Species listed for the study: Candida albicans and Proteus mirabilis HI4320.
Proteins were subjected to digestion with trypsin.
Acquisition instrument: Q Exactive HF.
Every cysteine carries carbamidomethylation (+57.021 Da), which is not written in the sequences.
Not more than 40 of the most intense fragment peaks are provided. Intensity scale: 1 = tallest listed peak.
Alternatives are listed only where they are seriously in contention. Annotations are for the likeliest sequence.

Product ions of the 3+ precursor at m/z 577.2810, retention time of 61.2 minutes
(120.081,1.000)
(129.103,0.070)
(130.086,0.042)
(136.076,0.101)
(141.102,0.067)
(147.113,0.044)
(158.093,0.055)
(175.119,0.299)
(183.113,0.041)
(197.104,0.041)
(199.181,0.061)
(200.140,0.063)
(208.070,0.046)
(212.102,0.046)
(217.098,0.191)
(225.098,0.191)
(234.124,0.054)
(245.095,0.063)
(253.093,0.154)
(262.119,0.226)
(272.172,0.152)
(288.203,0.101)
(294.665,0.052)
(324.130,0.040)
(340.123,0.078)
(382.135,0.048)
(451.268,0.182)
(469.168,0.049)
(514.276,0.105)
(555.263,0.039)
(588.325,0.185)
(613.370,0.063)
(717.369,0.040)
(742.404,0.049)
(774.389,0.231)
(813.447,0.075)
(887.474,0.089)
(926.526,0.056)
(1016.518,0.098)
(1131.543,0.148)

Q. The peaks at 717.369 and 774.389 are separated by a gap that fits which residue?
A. For a gap of 57.020, the match is glycine (G), with residue mass 57.021.

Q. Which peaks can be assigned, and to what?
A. 120.081 imm(F), 136.076 imm(Y), 158.093 y1-NH3, 175.119 y1, 197.104 int SH-CO, 225.098 int SH, 234.124 a2, 245.095 b2-NH3, 253.093 int HD, 262.119 b2, 288.203 y2, 294.665 y4^2, 324.130 int GEH, 340.123 int SHD, 382.135 int HDE, 451.268 y3, 469.168 int SHDE, 588.325 y4, 717.369 y5, 774.389 y6, 887.474 y7, 1016.518 y8, 1131.543 y9

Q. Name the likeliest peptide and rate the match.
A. {"FNLSHDEIGEHYLR": "99%"}

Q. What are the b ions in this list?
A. b2.

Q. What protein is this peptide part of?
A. 3-deoxy-manno-octulosonate cytidylyltransferase (kdsB, B4ET34, Proteus mirabilis), residues 166 to 179.